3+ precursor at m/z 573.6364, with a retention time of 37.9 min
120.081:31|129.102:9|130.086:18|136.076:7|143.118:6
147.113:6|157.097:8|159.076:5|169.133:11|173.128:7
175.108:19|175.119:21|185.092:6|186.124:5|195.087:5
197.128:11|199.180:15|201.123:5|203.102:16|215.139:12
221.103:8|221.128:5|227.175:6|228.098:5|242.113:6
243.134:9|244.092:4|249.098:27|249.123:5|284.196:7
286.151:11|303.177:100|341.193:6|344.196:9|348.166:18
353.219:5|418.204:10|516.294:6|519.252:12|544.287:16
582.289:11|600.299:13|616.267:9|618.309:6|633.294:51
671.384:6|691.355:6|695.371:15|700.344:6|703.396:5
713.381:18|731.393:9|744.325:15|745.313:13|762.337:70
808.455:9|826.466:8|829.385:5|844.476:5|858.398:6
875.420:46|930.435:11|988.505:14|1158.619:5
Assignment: TTGTSIGLLIENTDQR [99%]
Monoisotopic mass: 1717.8846 Da
Matched intensity: 66%
Cleavages seen: 11 of 15
Measured neutral mass: 1717.887 Da
Fragment matches: 159.076 is int TG; 173.128 is int SI-CO; 175.108 is a2; 175.119 is y1; 185.092 is b2-H2O; 199.180 is int LL-CO; 201.123 is int SI; 203.102 is b2; 215.139 is int IE-CO; 227.175 is int LL; 242.113 is b3-H2O; 243.134 is int IE; 244.092 is int EN; 284.196 is int IGL; 286.151 is y2-NH3; 303.177 is y2; 418.204 is y3; 519.252 is y4; 600.299 is b7-H2O; 616.267 is y5-NH3; 618.309 is b7; 633.294 is y5; 703.396 is a8; 713.381 is b8-H2O; 731.393 is b8; 744.325 is y6-H2O; 745.313 is y6-NH3; 762.337 is y6; 826.466 is b9-H2O; 844.476 is b9; 858.398 is y7-NH3; 875.420 is y7; 988.505 is y8; 1158.619 is y10

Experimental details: The sample derives from Aliivibrio salmonicida LFI1238. Conditions of this sample: strain: LFI1238; medium: minimal medium with 1% beta-chitin as sole carbon source; time: mid-exponential phase. Proteolysis was carried out with trypsin. Spectra were recorded on Q Exactive using HCD fragmentation.